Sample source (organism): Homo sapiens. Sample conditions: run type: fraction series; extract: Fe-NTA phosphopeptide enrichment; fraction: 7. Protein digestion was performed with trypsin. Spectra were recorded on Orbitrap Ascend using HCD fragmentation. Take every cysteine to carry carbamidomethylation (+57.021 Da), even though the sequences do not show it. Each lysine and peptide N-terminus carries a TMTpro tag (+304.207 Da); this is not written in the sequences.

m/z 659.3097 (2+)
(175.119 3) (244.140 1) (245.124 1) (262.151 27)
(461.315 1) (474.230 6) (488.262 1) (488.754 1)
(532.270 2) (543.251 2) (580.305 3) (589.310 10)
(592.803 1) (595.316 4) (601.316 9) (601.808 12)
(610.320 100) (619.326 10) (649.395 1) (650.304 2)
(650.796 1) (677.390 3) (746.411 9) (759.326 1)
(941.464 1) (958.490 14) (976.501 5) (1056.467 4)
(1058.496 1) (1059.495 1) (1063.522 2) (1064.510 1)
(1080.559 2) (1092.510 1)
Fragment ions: 175.119 is y1+ | 262.151 is y2+ | 474.230 is y4+ | 461.315 is b1+ | 677.390 is b3+ | 1056.467 is b6+ | 244.140 is y2-H2O+ | 245.124 is y2-NH3+ | 543.251 is y5-H3PO4+ | 759.326 is y7-H3PO4+ | 746.411 is b4-H3PO4+ | 958.490 is b6-H3PO4+ | 649.395 is a3+ | 610.320 is precursor-H3PO4++ | 650.304 is precursor-H2O++ | 650.796 is precursor-NH3++
Candidate peptides: {"RSES[Phospho]PDSR": "99%"}
Modified residues: phosphorylation on S4; Formula: C43[13C]7H86N15[15N]2O22P; Calculated mass: 1316.6046 Da; Mass error: +0.2 ppm; Protein: Krueppel-like factor 12 (KLF12, Q9Y4X4); Position in protein: 305-312; Order not fixed by the main ion series: S2-E3, P5-D6